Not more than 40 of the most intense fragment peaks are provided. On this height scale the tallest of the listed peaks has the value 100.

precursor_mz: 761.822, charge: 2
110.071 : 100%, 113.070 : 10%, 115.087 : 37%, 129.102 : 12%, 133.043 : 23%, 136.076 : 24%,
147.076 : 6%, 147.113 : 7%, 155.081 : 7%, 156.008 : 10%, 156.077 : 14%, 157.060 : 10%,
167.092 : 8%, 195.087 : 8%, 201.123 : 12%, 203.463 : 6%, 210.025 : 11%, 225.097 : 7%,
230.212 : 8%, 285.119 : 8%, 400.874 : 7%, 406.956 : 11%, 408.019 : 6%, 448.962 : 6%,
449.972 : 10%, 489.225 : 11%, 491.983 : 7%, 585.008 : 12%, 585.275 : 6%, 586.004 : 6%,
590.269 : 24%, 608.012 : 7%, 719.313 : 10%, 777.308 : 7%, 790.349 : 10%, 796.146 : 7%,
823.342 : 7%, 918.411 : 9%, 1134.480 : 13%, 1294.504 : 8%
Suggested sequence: EVC[+57.0215]SEQAETGPC[+57.0215]R
Conf.: 90%
Modified residues: carbamidomethylation on C3 and carbamidomethylation on C12
Calculated monoisotopic mass: 1521.6188 Da
Intensity explained: 23%
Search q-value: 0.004
Protein: Amyloid-beta precursor protein (APP, P05067)
Protein positions: 289-301
Precursor neutral mass: 1521.629 Da
Residues the ladder does not order: E1-V2, S4-E5, G10-R13
Fragment matches:
ion	m/z
imm C(cam)	133.043
a(2)	201.123
y(4)	489.225
y(5)	590.269
y(6)	719.313
y(7)	790.349
y(8)	918.411
y(10)	1134.480
y(11)	1294.504

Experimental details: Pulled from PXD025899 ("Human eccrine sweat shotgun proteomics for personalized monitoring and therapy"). Sample species: Homo sapiens. Recorded for this sample: run type: pooled QC. Proteins were proteolysed with trypsin. MS instrument: Q Exactive Plus | fragmentation: HCD.